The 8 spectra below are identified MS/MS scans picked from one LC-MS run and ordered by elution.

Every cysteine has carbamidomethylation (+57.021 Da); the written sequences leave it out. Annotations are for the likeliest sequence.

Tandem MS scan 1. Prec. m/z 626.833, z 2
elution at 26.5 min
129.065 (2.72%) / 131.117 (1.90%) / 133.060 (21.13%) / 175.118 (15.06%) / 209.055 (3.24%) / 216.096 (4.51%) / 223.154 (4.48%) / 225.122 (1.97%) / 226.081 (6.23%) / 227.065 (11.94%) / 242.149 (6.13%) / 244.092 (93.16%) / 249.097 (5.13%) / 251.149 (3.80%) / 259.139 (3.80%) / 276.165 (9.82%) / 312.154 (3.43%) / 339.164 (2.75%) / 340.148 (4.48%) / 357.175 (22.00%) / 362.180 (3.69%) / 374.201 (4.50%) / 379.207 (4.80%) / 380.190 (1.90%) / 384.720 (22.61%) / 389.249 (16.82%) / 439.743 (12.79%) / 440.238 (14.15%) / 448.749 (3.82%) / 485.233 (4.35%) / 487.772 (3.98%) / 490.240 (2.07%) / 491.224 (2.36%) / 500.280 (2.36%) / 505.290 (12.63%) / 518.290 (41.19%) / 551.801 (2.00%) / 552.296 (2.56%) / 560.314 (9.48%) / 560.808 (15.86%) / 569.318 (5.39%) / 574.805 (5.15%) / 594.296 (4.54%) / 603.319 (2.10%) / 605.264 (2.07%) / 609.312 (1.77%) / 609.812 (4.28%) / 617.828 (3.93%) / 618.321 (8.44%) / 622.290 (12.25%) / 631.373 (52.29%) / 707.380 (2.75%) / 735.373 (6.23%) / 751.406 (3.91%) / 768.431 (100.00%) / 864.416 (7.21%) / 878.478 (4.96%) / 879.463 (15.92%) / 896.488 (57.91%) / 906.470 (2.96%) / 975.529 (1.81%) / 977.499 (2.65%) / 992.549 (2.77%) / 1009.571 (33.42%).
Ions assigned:
ion	m/z
y1 +R	175.118
y2 +T	276.165
y3 +I	389.249
y4 +E	518.290
y5 +I	631.373
y6 +H	768.431
y6^2+	384.720
y7 +Q	896.488
y7^2+	448.749
y8 +L	1009.571
y8^2+	505.290
y9^2+ +Q	569.318
b2 +DQ	244.092
b3 +L	357.175
b4 +Q	485.233
b5 +H	622.290
b6 +I	735.373
b7 +E	864.416
b8 +I	977.499
y2-NH3	259.139
y4-H2O	500.280
y6-NH3	751.406
y7-H2O	878.478
y7-NH3	879.463
y7-H2O^2+	439.743
y7-NH3^2+	440.238
y8-NH3	992.549
y9-H2O^2+	560.314
y9-NH3^2+	560.808
b2-H2O	226.081
b2-NH3	227.065
b3-H2O	339.164
b3-NH3	340.148
b5-NH3	605.264
a2	216.096
a5	594.296
a6	707.380
parent-H2O^2+	617.828
parent-NH3^2+	618.321
internal-HI-CO	223.154
internal-QL	242.149
internal-HI	251.149
internal-HIE-H2O	362.180
internal-LQH	379.207
internal-HIE	380.190
Best candidate: DQLQHIEITR
Match probability: 0.99
Other candidates: n/a
Monoisotopic mass: 1251.6571 Da
Intensity explained: 90%
Protein's organism: Flavobacterium johnsoniae
Precursor neutral mass: 1251.651 Da
Residues whose order the peaks leave open: none

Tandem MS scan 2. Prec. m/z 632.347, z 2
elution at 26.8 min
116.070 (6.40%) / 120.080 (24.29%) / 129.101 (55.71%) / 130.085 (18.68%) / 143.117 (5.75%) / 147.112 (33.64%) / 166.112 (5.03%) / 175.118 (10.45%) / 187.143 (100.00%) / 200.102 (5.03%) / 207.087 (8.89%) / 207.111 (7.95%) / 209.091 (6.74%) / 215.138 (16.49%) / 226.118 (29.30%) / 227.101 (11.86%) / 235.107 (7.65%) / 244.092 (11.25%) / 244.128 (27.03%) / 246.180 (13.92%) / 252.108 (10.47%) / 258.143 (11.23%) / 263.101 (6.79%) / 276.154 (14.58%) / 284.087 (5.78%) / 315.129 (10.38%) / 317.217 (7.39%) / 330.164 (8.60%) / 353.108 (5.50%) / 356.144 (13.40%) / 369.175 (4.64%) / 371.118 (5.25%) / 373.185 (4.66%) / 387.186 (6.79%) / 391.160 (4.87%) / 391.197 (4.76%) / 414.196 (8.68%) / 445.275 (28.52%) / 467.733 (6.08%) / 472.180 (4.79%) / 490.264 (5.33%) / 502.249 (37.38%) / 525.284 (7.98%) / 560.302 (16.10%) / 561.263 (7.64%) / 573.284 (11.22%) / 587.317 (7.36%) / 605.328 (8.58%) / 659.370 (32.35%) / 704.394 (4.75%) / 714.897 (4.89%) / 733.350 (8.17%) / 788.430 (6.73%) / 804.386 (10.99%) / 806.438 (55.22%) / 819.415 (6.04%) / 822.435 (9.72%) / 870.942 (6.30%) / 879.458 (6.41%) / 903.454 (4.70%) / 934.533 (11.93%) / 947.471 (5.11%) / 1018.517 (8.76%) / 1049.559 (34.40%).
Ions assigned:
ion	m/z
y1 +K	147.112
y2 +V	246.180
y3 +A	317.217
y5 +GA	445.275
y6 +D	560.302
y7 +V	659.370
y8 +F	806.438
y9 +K	934.533
y10 +D	1049.559
y10^2+	525.284
b2 +TI	215.138
b3 +D	330.164
b5 +KF	605.328
b6 +V	704.394
b7 +D	819.415
b9 +GA	947.471
b10 +A	1018.517
y1-H2O	129.101
y1-NH3	130.085
y8-H2O	788.430
b5-H2O	587.317
a2	187.143
internal-GAA	200.102
internal-DGA	244.092
internal-DK	244.128
internal-DGAA	315.129
internal-DKF	391.197
internal-DKFV	490.264
Imm-F	120.080
Best candidate: TIDKFVDGAAVK
Match probability: 0.99
Other candidates: n/a
Monoisotopic mass: 1262.6871 Da
Intensity explained: 64%
Protein's organism: Flavobacterium johnsoniae
Precursor neutral mass: 1262.679 Da
Residues whose order the peaks leave open: T1-I2, G8-A9

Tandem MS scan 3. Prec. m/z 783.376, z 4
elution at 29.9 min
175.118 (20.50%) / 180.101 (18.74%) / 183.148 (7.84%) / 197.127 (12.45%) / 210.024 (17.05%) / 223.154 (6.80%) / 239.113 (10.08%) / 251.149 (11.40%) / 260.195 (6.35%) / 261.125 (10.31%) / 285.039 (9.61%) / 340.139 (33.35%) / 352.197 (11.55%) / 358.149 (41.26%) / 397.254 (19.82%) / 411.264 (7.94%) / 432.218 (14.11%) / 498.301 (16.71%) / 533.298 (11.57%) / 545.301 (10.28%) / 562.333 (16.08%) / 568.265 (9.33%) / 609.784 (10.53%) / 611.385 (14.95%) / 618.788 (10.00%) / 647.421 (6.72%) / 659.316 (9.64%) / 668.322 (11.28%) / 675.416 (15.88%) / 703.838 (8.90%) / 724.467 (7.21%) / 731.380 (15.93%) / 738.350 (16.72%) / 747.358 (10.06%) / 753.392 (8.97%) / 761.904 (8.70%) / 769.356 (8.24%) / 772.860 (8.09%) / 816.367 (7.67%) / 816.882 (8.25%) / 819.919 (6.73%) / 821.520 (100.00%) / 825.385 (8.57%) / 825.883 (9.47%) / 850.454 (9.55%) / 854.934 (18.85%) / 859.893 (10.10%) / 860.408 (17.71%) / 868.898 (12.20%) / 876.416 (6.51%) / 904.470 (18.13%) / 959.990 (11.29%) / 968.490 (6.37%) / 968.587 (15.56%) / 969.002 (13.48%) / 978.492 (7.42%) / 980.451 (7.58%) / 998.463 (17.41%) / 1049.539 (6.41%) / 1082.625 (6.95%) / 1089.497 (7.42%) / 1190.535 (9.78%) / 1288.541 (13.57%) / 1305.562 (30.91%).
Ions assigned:
ion	m/z
y2 +LK	260.195
y3 +H	397.254
y4 +T	498.301
y5 +L	611.385
y6 +I	724.467
y7 +P	821.520
y7^2+	411.264
y8 +F	968.587
y9 +N	1082.625
b3 +GYH	358.149
b7	769.356
b9 +TQ	998.463
b10^2+ +H	568.265
b11^2+ +T	618.788
b12^2+ +V	668.322
b13^2+ +A	703.838
b14^2+ +S	747.358
b3-H2O	340.139
b9-H2O	980.451
b11-H2O^2+	609.784
b12-H2O^2+	659.316
b14-H2O^2+	738.350
b16-H2O^2+	825.385
b17-H2O^2+	868.898
internal-HL-CO	223.154
internal-HT	239.113
internal-HL	251.149
internal-LTH	352.197
internal-PILTH	562.333
internal-PILTHL	675.416
b16-H2O^2+ isotope	825.883
Best candidate: GYHPNSLTQHTVASSSSM(ox)M(ox)NFPILTHLK
Match probability: 0.99
Other candidates: n/a
Monoisotopic mass: 3129.5012 Da
Intensity explained: 56%
Protein's organism: Flavobacterium johnsoniae
Precursor neutral mass: 3129.475 Da
Residues whose order the peaks leave open: G1-H3, P4-L7, T8-Q9, S15-M19, L27-K28

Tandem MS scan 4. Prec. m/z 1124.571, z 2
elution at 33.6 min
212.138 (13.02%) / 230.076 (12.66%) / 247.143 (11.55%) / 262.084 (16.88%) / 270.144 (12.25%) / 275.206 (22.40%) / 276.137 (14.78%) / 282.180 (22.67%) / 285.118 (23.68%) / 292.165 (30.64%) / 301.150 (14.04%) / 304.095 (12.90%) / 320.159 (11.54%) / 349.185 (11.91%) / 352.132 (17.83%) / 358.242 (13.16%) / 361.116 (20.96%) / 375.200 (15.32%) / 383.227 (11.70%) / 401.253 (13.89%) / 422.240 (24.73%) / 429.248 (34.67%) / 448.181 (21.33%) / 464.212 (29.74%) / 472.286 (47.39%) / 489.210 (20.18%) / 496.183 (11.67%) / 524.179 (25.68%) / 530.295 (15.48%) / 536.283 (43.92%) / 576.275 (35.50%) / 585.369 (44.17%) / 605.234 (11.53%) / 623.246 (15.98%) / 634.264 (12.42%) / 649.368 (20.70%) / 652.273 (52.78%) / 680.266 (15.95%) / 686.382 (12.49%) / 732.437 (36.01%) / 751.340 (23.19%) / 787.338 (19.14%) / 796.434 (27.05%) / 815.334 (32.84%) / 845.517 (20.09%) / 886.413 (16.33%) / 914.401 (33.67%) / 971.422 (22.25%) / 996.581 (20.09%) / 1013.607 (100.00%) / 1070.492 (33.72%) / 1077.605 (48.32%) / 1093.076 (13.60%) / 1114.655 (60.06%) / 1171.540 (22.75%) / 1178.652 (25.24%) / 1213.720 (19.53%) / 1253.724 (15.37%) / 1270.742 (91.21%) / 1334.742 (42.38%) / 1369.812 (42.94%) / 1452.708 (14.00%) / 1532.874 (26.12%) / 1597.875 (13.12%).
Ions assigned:
ion	m/z
y2 +KK	275.206
y3 +M(ox)	422.240
y4 +N	536.283
y5 +I	649.368
y6 +F	796.434
y9 +PAL	1077.605
y10 +T	1178.652
y12 +GV	1334.742
b2 +YK	292.165
b3 +G	349.185
b4 +D	464.212
b6 +GM	652.273
b7 +Y	815.334
b8 +V	914.401
b9 +G	971.422
b10 +V	1070.492
b11 +T	1171.540
b14 +PAL	1452.708
y3-CH4SO	358.242
y4-CH4SO	472.286
y5-CH4SO	585.369
y6-CH4SO	732.437
y7-CH4SO	845.517
y9-CH4SO	1013.607
y10-CH4SO	1114.655
y11-CH4SO	1213.720
y12-CH4SO	1270.742
y13-CH4SO	1369.812
y14-CH4SO	1532.874
b6-H2O	634.264
a7	787.338
a8	886.413
internal-GDG	230.076
internal-TPA	270.144
internal-PAL	282.180
internal-KGD	301.150
internal-DGM	304.095
internal-YVG	320.159
internal-GMY	352.132
internal-GDGM	361.116
internal-FIN	375.200
internal-TPAL	383.227
internal-PALF	429.248
Best candidate: YKGDGMYVGVTPALFINM(ox)KK
Match probability: 0.99
Other candidates: n/a
Monoisotopic mass: 2247.1432 Da
Intensity explained: 78%
Protein's organism: Flavobacterium johnsoniae
Precursor neutral mass: 2247.127 Da
Residues whose order the peaks leave open: Y1-K2, G5-M6, P12-L14

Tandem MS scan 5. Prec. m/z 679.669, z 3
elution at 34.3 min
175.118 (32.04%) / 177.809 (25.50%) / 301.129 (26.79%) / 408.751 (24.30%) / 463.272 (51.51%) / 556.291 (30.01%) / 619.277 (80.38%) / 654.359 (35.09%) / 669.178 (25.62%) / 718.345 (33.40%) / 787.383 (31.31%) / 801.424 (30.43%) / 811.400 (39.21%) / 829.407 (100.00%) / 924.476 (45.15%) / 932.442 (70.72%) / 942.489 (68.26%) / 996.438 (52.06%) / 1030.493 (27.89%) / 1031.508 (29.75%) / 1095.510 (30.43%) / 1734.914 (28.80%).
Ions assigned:
ion	m/z
y6	718.345
y8 +DY	996.438
y9 +V	1095.510
b5	619.277
b7 +PL	829.407
b8 +I	942.489
y8-CH4SO	932.442
y9-CH4SO	1031.508
b5-H2O^2+	301.129
b7-H2O	811.400
b8-H2O	924.476
Best candidate: KEEMTPLIVDYVM(ox)NNPK
Match probability: 0.85
Other candidates: n/a
Monoisotopic mass: 2035.9959 Da
Intensity explained: 63%
Protein's organism: Flavobacterium johnsoniae
Precursor neutral mass: 2035.985 Da
Residues whose order the peaks leave open: K1-T5, P6-L7, D10-Y11, V12-K17

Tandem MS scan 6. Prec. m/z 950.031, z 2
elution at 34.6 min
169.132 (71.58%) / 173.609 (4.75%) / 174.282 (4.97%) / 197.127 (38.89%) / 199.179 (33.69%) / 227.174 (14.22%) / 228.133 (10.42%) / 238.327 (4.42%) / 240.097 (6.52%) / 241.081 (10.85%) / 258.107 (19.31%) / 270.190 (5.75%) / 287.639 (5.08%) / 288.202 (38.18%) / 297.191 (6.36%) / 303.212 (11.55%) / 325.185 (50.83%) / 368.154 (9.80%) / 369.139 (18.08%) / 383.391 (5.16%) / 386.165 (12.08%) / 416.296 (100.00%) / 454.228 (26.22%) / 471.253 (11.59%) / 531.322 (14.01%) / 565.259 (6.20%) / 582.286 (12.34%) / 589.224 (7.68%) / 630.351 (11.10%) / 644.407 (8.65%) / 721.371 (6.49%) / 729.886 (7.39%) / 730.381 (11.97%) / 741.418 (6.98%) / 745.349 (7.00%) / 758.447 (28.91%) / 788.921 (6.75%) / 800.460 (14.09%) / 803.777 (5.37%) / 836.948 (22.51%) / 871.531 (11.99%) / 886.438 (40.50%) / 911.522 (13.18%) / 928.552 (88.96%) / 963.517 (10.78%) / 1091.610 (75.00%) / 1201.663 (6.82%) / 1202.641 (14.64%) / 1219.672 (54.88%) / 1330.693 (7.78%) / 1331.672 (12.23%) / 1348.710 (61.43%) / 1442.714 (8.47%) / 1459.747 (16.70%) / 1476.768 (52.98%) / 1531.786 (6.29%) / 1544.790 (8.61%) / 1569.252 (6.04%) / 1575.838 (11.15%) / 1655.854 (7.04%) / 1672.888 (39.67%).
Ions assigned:
ion	m/z
y2 +RK	303.212
y3 +L	416.296
y4 +D	531.322
y5 +I	644.407
y6 +N	758.447
y7 +L	871.531
y8 +G	928.552
y9 +Y	1091.610
y10 +Q	1219.672
y11 +E	1348.710
y12 +Q	1476.768
y13 +V	1575.838
y14 +P	1672.888
y14^2+	836.948
b2 +II	227.174
y6-NH3	741.418
y8-NH3	911.522
y10-H2O	1201.663
y10-NH3	1202.641
y11-H2O	1330.693
y12-NH3	1459.747
y12-H2O^2+	729.886
y12-NH3^2+	730.381
y14-NH3	1655.854
a2	199.179
internal-PV-CO	169.132
internal-PV	197.127
internal-VQ	228.133
internal-QE-H2O	240.097
internal-QE	258.107
internal-LR	270.190
internal-PVQ	325.185
internal-QEQ-H2O	368.154
internal-QEQ	386.165
internal-PVQE	454.228
internal-PVQEQ	582.286
internal-PVQEQY	745.349
Best candidate: IIPVQEQYGLNIDLRK
Match probability: 0.99
Other candidates: n/a
Monoisotopic mass: 1898.0625 Da
Intensity explained: 79%
Protein's organism: Flavobacterium johnsoniae
Precursor neutral mass: 1898.047 Da
Residues whose order the peaks leave open: R15-K16

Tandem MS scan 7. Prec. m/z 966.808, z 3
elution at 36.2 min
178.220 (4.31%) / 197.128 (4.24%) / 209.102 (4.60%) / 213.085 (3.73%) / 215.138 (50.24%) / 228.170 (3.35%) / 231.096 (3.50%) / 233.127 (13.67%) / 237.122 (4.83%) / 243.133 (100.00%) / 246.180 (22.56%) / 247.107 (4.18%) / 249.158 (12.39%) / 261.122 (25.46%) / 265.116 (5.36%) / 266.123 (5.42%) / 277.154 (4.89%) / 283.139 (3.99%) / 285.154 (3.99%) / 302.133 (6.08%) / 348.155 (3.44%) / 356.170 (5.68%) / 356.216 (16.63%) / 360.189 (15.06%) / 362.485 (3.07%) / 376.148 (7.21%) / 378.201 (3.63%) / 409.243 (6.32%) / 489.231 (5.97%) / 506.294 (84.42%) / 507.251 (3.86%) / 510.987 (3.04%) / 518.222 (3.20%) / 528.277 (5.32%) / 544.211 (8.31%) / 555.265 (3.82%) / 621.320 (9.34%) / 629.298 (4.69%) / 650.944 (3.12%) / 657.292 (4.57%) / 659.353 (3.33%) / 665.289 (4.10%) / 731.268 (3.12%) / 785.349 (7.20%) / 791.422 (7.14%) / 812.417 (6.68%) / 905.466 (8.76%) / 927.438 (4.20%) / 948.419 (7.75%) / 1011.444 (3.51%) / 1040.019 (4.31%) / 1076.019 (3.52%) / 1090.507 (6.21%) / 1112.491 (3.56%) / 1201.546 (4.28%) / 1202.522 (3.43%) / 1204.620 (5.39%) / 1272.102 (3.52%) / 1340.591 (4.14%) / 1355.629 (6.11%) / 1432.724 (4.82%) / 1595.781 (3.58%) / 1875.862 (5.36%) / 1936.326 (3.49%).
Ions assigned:
ion	m/z
y2 +VK	246.180
y3 +Y	409.243
y4 +P	506.294
y5 +D	621.320
y7 +GI	791.422
y8 +N	905.466
y11 +GNK	1204.620
y12^2+ +L	659.353
y13 +D	1432.724
y14 +Y	1595.781
y18^2+	1040.019
y22^2+	1272.102
b2 +IE	243.133
b3 +L	356.216
y2-H2O	228.170
a2	215.138
internal-AH	209.102
internal-DP	213.085
internal-TE	231.096
internal-PY-CO	233.127
internal-YT-CO	237.122
internal-YT-H2O	247.107
internal-LY-CO	249.158
internal-PY	261.122
internal-YT	265.116
internal-HQ	266.123
internal-LY	277.154
internal-LGN	285.154
internal-TEA	302.133
internal-EAF	348.155
internal-FAH	356.170
internal-PYV	360.189
internal-DPY	376.148
internal-LYT	378.201
internal-IDPY	489.231
internal-HQYD	544.211
Best candidate: IELYTEAFAHQYDLGNKNGIDPYVK
Match probability: 0.99
Other candidates: n/a
Monoisotopic mass: 2897.4236 Da
Intensity explained: 80%
Protein's organism: Flavobacterium johnsoniae
Precursor neutral mass: 2897.402 Da
Residues whose order the peaks leave open: I1-E2, Y4-A7, F8-Q11, G15-K17, G19-I20, V24-K25

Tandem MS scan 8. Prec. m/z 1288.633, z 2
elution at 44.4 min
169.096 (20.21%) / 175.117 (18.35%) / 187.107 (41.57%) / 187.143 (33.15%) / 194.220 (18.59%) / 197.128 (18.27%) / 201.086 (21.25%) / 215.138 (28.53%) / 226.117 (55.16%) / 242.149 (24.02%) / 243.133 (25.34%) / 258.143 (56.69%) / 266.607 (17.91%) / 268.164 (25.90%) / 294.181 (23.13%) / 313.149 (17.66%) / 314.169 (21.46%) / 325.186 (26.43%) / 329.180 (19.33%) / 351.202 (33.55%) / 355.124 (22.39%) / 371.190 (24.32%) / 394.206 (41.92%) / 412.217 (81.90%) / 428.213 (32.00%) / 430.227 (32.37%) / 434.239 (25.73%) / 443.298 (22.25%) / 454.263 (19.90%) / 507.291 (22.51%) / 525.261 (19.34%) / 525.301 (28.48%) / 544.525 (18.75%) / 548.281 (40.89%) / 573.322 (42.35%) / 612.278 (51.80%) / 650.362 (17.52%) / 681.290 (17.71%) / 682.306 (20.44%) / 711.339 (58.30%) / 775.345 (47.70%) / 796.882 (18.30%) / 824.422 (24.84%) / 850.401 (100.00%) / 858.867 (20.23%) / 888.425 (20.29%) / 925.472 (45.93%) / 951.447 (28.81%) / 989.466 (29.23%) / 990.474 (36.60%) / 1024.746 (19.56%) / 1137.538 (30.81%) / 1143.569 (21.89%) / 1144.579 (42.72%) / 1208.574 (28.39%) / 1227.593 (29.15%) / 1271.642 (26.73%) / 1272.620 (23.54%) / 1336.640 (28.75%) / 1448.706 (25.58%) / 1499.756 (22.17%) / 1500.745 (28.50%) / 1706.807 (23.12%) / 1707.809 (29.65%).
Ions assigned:
ion	m/z
y2 +FK	294.181
y3 +G	351.202
y5 +NM(ox)	612.278
y6 +Y	775.345
y7 +L	888.425
y8 +T	989.466
y12	1448.706
b2 +SV	187.107
b3 +A	258.143
b4 +A	329.180
b5 +T	430.227
y4-CH4SO	434.239
y5-CH4SO	548.281
y6-CH4SO	711.339
y7-CH4SO	824.422
y8-CH4SO	925.472
y11-CH4SO	1271.642
b2-H2O	169.096
b5-H2O	412.217
b6-H2O	525.301
internal-VAA	242.149
internal-IQE	371.190
internal-DIQA	428.213
Best candidate: SVAATIQENVDIQAFTLYNM(ox)GFK
Match probability: 0.99
Other candidates: n/a
Monoisotopic mass: 2575.2628 Da
Intensity explained: 42%
Protein's organism: Flavobacterium johnsoniae
Precursor neutral mass: 2575.251 Da
Residues whose order the peaks leave open: S1-V2, I6-D11, I12-F15, N19-M20, F22-K23

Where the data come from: Organism of origin: Flavobacterium johnsoniae UW101. Sample conditions: strain: UW101; material: soluble fraction; extract: SDS-PAGE gel bands, trypsin digest. Enzyme: trypsin. Spectra were acquired on Orbitrap Fusion Lumos.